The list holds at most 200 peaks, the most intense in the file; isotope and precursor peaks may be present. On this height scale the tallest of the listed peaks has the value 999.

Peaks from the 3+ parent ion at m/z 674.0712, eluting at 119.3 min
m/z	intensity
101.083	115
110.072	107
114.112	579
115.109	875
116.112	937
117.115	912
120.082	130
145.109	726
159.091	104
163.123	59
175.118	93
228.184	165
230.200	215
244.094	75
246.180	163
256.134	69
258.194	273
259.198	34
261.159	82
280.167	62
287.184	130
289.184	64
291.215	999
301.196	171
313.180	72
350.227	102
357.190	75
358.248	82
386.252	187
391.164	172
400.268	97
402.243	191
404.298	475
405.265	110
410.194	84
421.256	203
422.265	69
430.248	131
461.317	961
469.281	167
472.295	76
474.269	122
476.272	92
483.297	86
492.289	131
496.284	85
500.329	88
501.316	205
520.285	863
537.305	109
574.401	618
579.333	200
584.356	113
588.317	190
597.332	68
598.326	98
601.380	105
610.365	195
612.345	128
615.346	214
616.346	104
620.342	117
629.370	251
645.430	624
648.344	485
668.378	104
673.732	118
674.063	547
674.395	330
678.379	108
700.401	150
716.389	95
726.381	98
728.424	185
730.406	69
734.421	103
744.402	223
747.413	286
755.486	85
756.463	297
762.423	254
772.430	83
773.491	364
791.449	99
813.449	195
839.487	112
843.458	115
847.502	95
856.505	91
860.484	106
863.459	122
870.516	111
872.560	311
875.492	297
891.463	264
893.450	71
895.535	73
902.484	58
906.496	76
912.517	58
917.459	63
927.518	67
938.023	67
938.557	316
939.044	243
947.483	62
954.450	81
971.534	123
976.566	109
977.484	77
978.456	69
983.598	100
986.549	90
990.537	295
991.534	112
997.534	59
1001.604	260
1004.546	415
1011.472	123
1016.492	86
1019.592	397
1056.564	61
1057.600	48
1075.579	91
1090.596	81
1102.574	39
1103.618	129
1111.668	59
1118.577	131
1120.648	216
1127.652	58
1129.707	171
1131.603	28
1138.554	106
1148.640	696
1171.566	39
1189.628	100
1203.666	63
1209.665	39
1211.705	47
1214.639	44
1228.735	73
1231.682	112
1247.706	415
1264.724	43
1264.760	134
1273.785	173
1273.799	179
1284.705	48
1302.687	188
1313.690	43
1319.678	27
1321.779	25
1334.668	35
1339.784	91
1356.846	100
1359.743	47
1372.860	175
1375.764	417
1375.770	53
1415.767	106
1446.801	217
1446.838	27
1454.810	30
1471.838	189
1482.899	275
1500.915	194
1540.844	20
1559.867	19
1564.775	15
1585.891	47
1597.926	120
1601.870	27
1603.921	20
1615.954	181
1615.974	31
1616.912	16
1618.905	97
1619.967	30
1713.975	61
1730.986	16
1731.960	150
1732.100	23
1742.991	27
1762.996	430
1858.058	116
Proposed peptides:
  [+144.1021]-LFDQVK[+144.1021]EVQALGLK[+144.1021], very high, 99%
Chemical formula: C85[13C]9H158N21[15N]3O24 | Precursor error: -8.7 ppm | Bonds covered: 13 of 13 | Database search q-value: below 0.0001 | Order not shown by the fragments: none
Fragment assignments: 114.11 reporter; 115.11 reporter; 116.11 reporter; 117.12 reporter; 120.08 F immonium; 145.11 whole tag; 230.20 a1; 258.19 b1; 259.20 b1 13C; 291.22 y1; 402.24 K[+144.1021]E internal; 404.30 y2; 405.27 b2; 461.32 y3; 492.29 a3; 500.33 QVK[+144.1021] internal; 501.32 y8++; 520.29 b3; 574.40 y4; 615.35 b8-H2O++; 629.37 QVK[+144.1021]E internal; 645.43 y5; 648.34 b4; 747.41 b5; 756.46 y6-NH3; 773.49 y6; 856.51 b13-H2O++; 872.56 y7; 983.60 y8-H2O; 1001.60 y8; 1019.59 b6; 1120.65 a7; 1131.60 b7-NH3; 1148.64 b7; 1247.71 b8; 1273.80 y9; 1372.86 y10; 1375.76 b9; 1446.80 b10; 1482.90 y11-H2O; 1500.92 y11; 1559.87 b11; 1597.93 y12-H2O; 1615.95 y12; 1616.91 b12; 1763.00 y13

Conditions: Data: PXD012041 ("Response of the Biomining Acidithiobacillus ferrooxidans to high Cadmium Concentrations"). The biological material was derived from Acidithiobacillus ferrooxidans ATCC 53993. Experimental condition: strain: ATCC 53993; material: cells; itraq mix: control (114), adapted to 100 mM CdSO4 (115), 60 min shock in 75 mM CdSO4 (116). Digest: trypsin. The instrument was TripleTOF 5600.